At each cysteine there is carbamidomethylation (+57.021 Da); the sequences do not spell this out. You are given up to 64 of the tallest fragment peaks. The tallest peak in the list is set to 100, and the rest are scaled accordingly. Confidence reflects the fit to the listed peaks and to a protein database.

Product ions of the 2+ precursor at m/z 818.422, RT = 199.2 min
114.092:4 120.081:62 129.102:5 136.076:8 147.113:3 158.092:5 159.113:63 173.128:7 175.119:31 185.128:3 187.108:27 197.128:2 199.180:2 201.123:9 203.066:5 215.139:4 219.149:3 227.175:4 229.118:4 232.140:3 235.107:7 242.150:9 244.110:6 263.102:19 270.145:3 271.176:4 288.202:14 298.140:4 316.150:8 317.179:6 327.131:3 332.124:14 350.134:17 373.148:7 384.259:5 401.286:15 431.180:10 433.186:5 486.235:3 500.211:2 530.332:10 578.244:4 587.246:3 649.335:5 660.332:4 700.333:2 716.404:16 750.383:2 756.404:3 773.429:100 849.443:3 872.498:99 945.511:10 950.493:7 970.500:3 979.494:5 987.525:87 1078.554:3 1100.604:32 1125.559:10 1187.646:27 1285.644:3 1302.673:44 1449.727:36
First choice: SVFDSLDVGWELLR
Assignment confidence: secure, 99%
Modifications: none | Matched intensity: 87% | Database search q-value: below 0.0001 | Organism: Schistosoma mansoni | Order not shown by the fragments: S1-V2
Annotated peaks: 120.081 = immonium F, 158.092 = y1-NH3, 159.113 = a2, 173.128 = internal-SL-CO, 175.119 = y1, 187.108 = b2, 199.180 = internal-LL-CO, 201.123 = internal-SL, 203.066 = internal-DS, 227.175 = internal-LL, 229.118 = internal-LD, 235.107 = internal-FD-CO, 244.110 = internal-GW, 263.102 = internal-FD, 271.176 = y2-NH3, 288.202 = y2, 298.140 = internal-DSL-H2O, 316.150 = internal-DSL, 332.124 = internal-FDS-H2O, 350.134 = internal-FDS, 373.148 = internal-GWE, 384.259 = y3-NH3, 401.286 = y3, 431.180 = internal-DSLD, 486.235 = internal-GWEL, 530.332 = y4, 716.404 = y5, 756.404 = y6-NH3, 773.429 = y6, 872.498 = y7, 970.500 = y8-NH3, 987.525 = y8, 1100.604 = y9, 1187.646 = y10, 1285.644 = y11-NH3, 1302.673 = y11, 1449.727 = y12

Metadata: The sample was prepared from Schistosoma mansoni. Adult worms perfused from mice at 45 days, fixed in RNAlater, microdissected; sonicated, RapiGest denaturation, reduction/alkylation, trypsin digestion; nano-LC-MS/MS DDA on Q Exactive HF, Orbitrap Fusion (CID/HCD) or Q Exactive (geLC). Recorded for this sample: material: male posterior third (back end); time: adult, 45 days after mouse infection; sex: male. Digestion enzyme: trypsin.